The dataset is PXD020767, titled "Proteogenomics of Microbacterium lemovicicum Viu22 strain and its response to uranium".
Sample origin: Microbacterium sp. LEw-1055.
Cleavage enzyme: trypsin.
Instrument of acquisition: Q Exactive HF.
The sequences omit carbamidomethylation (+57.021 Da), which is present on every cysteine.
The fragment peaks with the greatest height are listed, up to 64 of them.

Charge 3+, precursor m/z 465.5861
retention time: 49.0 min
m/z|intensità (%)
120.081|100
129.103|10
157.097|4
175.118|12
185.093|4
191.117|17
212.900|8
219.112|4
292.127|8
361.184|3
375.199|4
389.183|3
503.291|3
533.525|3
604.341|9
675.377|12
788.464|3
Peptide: FAPSGFLATKAER
Match probability: 99%
Mods: none | Mass error: +0.8 ppm | Share of listed intensity explained: 88% | Backbone bonds with an ion: 7 of 12 | Observed mass: 1393.736 Da | Residues whose order the peaks leave open: F1-A2, P3-F6, A11-E12
Fragment ions:
imm F	120.08
int(PS-CO)	157.10
y1	175.12
int(PS)	185.09
a2	191.12
b2	219.11
int(SGF)	292.13
y3	375.20
int(PSGF)	389.18
y4	503.29
y5	604.34
y6	675.38
y7	788.46